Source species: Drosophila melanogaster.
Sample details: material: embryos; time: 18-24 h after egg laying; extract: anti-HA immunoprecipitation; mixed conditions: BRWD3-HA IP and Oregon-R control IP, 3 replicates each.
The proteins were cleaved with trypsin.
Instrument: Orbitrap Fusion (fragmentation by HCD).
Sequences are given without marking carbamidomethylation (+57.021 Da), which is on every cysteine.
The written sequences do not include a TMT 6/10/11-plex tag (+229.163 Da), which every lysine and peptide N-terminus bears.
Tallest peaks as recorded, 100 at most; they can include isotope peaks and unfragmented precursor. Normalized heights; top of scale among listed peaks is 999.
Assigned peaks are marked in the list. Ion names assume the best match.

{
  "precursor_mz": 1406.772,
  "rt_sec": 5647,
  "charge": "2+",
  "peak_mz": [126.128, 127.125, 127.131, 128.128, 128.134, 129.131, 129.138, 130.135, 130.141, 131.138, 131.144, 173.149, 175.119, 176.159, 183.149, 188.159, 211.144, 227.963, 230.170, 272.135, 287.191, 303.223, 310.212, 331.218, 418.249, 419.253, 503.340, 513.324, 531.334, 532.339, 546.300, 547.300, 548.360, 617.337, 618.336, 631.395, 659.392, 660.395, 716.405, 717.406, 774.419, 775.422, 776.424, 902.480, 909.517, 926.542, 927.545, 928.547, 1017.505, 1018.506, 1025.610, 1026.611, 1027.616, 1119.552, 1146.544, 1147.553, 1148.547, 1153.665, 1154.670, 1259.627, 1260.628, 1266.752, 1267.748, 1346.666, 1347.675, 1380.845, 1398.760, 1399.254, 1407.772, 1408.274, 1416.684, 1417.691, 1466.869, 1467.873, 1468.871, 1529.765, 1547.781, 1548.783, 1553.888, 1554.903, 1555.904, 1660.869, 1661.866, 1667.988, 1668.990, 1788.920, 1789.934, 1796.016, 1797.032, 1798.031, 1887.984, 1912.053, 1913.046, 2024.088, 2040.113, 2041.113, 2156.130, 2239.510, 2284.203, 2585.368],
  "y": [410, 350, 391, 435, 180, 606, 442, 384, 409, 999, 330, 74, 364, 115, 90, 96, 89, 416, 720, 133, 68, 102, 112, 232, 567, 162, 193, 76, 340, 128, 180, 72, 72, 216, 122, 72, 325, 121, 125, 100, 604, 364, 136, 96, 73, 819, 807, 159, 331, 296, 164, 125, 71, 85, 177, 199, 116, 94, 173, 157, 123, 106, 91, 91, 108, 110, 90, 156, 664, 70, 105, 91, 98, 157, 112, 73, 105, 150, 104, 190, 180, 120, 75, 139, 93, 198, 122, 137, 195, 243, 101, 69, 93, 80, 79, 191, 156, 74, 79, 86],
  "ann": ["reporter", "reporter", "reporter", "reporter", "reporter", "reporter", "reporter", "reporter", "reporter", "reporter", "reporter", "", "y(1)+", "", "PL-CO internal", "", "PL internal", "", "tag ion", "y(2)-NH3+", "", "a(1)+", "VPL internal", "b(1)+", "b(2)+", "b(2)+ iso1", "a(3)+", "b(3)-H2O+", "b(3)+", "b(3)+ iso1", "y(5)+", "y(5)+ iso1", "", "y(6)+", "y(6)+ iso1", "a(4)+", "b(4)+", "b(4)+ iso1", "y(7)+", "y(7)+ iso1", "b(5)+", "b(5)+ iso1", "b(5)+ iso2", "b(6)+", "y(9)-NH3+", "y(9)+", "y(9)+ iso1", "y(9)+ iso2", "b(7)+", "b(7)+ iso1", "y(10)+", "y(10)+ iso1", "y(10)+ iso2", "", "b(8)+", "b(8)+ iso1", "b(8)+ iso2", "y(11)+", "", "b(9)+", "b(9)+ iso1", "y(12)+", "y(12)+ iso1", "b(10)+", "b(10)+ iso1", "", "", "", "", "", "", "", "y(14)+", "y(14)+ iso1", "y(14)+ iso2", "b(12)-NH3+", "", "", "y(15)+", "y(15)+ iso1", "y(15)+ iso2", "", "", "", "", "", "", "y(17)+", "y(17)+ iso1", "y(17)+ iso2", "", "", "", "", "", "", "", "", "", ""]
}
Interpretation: TSIQDQDELSSLLQVPLVAGTVNR, 0.99
Molecular formula: C118[13C]4H207N32[15N]O42
Calculated mass: 2811.5181 Da
Explained intensity: 79%
Protein match: Eukaryotic translation initiation factor 6 (eIF6, P56538)
Species: Drosophila melanogaster
Measured neutral mass: 2811.529 Da
Residues whose order the peaks leave open: S11-L12, P16-L17, G20-N23